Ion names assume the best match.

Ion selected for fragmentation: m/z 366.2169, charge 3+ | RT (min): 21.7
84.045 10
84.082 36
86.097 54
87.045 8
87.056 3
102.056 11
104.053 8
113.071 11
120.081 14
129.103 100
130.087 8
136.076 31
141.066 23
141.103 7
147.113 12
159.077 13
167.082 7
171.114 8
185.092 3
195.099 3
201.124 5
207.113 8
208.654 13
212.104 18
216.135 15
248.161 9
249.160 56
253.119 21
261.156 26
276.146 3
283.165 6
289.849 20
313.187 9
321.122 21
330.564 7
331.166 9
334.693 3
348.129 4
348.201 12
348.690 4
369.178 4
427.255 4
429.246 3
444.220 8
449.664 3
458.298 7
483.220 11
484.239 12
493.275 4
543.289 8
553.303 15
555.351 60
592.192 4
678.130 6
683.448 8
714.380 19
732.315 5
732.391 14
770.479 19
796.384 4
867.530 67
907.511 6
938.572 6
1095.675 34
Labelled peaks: imm(K-NH3) at 84.082; imm(L/I) at 86.097; y1-H2O at 129.103; y1-NH3 at 130.087; b2-H2O at 141.066; y1 at 147.113; b2 at 159.077; b3-H2O at 212.104; y2 at 248.161; y8³⁺ at 289.849; int(PSK) at 313.187; y4 at 458.298; y5 at 555.351; y6 at 683.448; y7 at 770.479; y8 at 867.530; y9 at 938.572
Putative IDs: {"GTAPSKPPLTK": 0.99}
Mods: none; Mass error: +0.1 ppm; Intensity explained: 48%; Bond coverage: 8 of 10; Protein's organism: Homo sapiens; Neutral mass: 1095.629 Da; Order not fixed by the main ion series: G1-T2, P8-L9

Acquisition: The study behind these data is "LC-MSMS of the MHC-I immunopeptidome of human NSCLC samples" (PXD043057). Taxonomy: Homo sapiens. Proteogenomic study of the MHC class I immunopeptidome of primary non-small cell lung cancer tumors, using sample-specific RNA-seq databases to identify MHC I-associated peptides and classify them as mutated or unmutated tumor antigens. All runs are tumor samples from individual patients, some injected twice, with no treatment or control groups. Recorded for this sample: material: lung tumor tissue; clinical group: non-small cell lung carcinoma; extract: MHC class I immunoprecipitation (W6/32), eluted peptides. A protease was not used on the sample before the peptides were measured. Spectra were acquired on orbitrap.